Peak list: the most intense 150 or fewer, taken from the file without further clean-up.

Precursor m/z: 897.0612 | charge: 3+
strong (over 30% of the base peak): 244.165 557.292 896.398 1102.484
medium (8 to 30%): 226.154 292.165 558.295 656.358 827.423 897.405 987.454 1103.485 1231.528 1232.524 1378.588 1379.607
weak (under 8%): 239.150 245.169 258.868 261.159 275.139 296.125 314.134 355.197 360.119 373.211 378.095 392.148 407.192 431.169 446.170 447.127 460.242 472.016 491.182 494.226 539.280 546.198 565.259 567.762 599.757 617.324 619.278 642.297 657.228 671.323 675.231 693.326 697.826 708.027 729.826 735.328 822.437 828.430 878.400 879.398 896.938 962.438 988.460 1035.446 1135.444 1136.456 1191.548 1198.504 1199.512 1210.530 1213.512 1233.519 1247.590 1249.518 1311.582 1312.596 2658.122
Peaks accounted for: 226.154 = y2-18, 244.165 = y2, 245.169 = y2 isotope, 261.159 = int IF, 275.139 = b2-17, 292.165 = b2, 296.125 = int PSE-18, 314.134 = int PSE, 355.197 = y3-18, 373.211 = y3, 378.095 = int DDM[+15.9949], 392.148 = int FED, 407.192 = b3, 431.169 = int C[+57.0215]GNV, 447.127 = int DC[+57.0215]GN, 460.242 = y4, 491.182 = int DDM[+15.9949]I, 494.226 = b4, 539.280 = y5-18, 557.292 = y5, 558.295 = y5 isotope, 565.259 = b5, 599.757 = b10^2, 656.358 = y6, 693.326 = b6, 729.826 = b12^2, 827.423 = y8, 828.430 = y8 isotope, 987.454 = y9, 988.460 = y9 isotope, 1102.484 = y10, 1103.485 = y10 isotope, 1198.504 = b10, 1199.512 = y21^2, 1213.512 = y11-18, 1231.528 = y11, 1232.524 = y11 isotope, 1233.519 = y11 2nd isotope, 1247.590 = b11-64, 1311.582 = b11, 1312.596 = b11 isotope, 1378.588 = y12
Candidates:
* YKDSAQKDDM[+15.9949]IFEDC[+57.0215]GNVPSEPK (99%)
Mods: oxidation on M10 and carbamidomethylation on C15
Chemical formula: C113H173N29O43S2
Calculated mass: 2688.1683 Da
Matched intensity: 75%
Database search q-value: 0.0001
Species: Mus musculus
Neutral mass: 2688.162 Da
Order taken from the database: Y1-K2, K7-M10, G16-N17, P22-K23

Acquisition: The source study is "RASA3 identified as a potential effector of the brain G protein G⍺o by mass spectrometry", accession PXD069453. The sample was prepared from Mus musculus. Recorded for this sample: material: whole brain lysate immunoprecipitate; treatment: anti-Gαo IP, GTPγS; dose: 100 µM nucleotide; extract: gel plug in-gel tryptic digest. Digestion of the proteins employed trypsin. Which instrument and fragmentation? Q Exactive Plus and HCD.